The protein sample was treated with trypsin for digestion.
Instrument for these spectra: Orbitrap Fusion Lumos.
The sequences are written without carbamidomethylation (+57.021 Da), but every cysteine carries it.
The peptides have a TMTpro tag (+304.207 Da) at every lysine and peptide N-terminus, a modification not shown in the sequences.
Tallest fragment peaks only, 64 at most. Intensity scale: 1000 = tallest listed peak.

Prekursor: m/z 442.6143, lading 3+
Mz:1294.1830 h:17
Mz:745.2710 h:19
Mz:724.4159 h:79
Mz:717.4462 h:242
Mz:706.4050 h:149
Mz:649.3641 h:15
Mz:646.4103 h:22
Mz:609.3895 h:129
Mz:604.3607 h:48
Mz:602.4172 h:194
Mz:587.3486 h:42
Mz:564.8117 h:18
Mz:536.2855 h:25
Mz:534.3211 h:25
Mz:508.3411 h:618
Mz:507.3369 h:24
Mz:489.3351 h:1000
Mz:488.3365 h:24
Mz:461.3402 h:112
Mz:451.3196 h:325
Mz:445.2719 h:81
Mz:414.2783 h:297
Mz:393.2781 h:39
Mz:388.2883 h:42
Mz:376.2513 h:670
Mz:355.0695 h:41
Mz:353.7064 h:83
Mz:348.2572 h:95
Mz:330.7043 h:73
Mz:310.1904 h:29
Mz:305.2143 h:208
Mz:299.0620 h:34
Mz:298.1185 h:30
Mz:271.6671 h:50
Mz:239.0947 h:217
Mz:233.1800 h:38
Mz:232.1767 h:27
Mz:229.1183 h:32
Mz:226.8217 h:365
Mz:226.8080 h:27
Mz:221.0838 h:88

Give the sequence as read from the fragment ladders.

In neutral form, the 3+ precursor at m/z 442.6143 has a mass of 1324.821 Da.

From a start of water plus a proton (19.018), the y ions read from the C-terminal end:
y1 451.3196: +432.3018 = K(+304.21)
y2 508.3411: +57.0215 = G
y3 609.3895: +101.0484 = T
y4 724.4159: +115.0264 = D
From the end of the y ladder to the whole peptide (MH+): 601.41 = residues not identified by this step

For the b series, read from the N-terminus and start from a proton (1.007):
b1 376.2513: +375.2440 = A with the terminal +304.21
b2 489.3351: +113.0838 = L/I
b3 602.4172: +113.0821 = L/I
b4 717.4462: +115.0290 = D
Whole peptide (MH+, less water) minus the last b ion: 590.37 = residues not identified by this step

The matched sequence, ALLDTGK, has a theoretical mass of 1324.821 Da. Telling L from I takes more than these masses.

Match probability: 0.99
What each peak is: internal LD (229.1183), intact tag (305.2143), a1 (348.2572), y4-H2O^2+ (353.7064), b1 (376.2513), y1 (451.3196), a2 (461.3402), b2 (489.3351), y2 (508.3411), b3 (602.4172), y3 (609.3895), y4-H2O (706.4050), b4 (717.4462), y4 (724.4159)